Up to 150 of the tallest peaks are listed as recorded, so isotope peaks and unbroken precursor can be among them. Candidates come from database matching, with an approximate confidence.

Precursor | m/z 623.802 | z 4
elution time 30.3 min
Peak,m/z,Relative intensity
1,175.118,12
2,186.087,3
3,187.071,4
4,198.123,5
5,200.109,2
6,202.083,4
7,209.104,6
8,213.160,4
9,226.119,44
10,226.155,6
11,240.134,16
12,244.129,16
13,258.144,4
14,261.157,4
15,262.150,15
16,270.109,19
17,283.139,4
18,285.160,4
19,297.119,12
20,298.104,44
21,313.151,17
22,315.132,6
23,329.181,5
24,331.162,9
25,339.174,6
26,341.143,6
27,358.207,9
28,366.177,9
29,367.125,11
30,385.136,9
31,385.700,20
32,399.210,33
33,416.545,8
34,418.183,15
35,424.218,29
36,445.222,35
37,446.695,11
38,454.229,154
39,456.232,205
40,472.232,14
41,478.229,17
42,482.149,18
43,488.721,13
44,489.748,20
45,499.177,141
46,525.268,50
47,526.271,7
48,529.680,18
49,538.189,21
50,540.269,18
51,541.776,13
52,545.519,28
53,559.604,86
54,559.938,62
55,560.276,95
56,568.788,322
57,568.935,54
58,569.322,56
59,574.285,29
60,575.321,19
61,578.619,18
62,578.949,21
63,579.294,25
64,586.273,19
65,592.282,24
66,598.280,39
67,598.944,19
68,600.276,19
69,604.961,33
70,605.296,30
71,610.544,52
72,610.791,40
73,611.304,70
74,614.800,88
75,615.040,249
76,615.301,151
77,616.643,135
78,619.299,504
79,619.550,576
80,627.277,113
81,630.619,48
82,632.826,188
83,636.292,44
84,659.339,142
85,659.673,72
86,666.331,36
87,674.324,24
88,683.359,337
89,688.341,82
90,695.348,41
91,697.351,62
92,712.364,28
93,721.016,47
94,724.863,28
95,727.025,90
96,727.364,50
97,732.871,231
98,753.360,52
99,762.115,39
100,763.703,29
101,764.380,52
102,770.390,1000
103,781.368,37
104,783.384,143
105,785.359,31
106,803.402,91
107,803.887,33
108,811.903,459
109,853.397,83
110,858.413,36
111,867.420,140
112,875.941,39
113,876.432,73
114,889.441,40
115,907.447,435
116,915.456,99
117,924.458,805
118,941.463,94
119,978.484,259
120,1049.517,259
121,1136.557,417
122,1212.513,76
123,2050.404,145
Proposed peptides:
1) QGESDKPQGTAEKSAAHSNLGHSR (0.99)
Monoisotopic mass: 2491.1800 Da
Intensity explained: 77%
Residues the ladder does not order: Q1-G2, S4-D5
Marked peaks:
| m/z | ion |
|---|---|
| 175.118 | y1+ |
| 262.150 | y2+ |
| 399.210 | y3+ |
| 200.109 | y3++ |
| 456.232 | y4+ |
| 569.322 | y5+ |
| 285.160 | y5++ |
| 683.359 | y6+ |
| 770.390 | y7+ |
| 385.700 | y7++ |
| 907.447 | y8+ |
| 454.229 | y8++ |
| 978.484 | y9+ |
| 489.748 | y9++ |
| 1049.517 | y10+ |
| 525.268 | y10++ |
| 1136.557 | y11+ |
| 568.788 | y11++ |
| 632.826 | y12++ |
| 697.351 | y13++ |
| 732.871 | y14++ |
| 783.384 | y15++ |
| 811.903 | y16++ |
| 875.941 | y17++ |
| 924.458 | y18++ |
| 616.643 | y18+++ |
| 659.339 | y19+++ |
| 186.087 | b2+ |
| 315.132 | b3+ |
| 666.331 | y6-NH3+ |
| 753.360 | y7-NH3+ |
| 889.441 | y8-H2O+ |
| 445.222 | y8-H2O++ |
| 560.276 | y11-NH3++ |
| 688.341 | y13-H2O++ |
| 803.402 | y16-NH3++ |
| 867.420 | y17-NH3++ |
| 915.456 | y18-H2O++ |
| 297.119 | b3-H2O+ |
| 298.104 | b3-NH3+ |
| 385.136 | b4-NH3+ |
| 499.177 | b5-H2O+ |
| 627.277 | b6-H2O+ |
| 853.397 | b17-NH3++ |
| 619.299 | p-H2O++++ |
| 619.550 | p-NH3++++ |
| 187.071 | GE internal |
| 198.123 | PQ-CO internal |
| 202.083 | SN internal |
| 209.104 | AH internal |
| 226.119 | PQ internal |
| 226.155 | KP internal |
| 240.134 | EK-H2O internal |
| 244.129 | DK internal |
| 258.144 | EK internal |
| 283.139 | PQG internal |
| 313.151 | SDK-H2O internal |
| 329.181 | AEK internal |
| 331.162 | SDK internal |
| 358.207 | KSAA internal |
| 659.673 | y19+++ 13C |

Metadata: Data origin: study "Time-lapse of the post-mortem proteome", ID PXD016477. Species: Mus musculus. enzyme=trypsin. Instrument | Q Exactive.